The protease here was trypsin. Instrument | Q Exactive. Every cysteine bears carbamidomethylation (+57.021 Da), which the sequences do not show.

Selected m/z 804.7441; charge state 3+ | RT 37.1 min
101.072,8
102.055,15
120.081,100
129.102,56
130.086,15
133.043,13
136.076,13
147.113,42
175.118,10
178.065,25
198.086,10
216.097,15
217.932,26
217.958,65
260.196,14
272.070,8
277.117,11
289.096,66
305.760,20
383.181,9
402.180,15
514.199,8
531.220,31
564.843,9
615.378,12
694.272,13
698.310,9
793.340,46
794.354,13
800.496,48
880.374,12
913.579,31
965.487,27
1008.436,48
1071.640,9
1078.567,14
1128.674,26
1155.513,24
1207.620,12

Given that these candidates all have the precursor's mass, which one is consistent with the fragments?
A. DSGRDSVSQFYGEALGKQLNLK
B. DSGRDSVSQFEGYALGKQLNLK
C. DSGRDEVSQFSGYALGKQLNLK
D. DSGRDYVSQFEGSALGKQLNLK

DSGRDYVSQFEGSALGKQLNLK, candidate D. For the b and y ions, the match counts are 6 for A, 6 for B, 6 for C and 14 for D.

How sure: 0.99
Fragment annotation: 101.072 [Q immonium] | 102.055 [E immonium] | 120.081 [F immonium] | 129.102 [y1-H2O+] | 130.086 [y1-NH3+] | 136.076 [Y immonium] | 147.113 [y1+] | 198.086 [int. SQ-H2O] | 216.097 [int. SQ] | 260.196 [y2+] | 277.117 [int. FE] | 514.199 [b5-NH3+] | 531.220 [b5+] | 564.843 [y11++] | 615.378 [y5+] | 694.272 [b6+] | 793.340 [b7+] | 800.496 [y7+] | 880.374 [b8+] | 913.579 [y8+] | 1008.436 [b9+] | 1071.640 [y10+] | 1128.674 [y11+] | 1155.513 [b10+]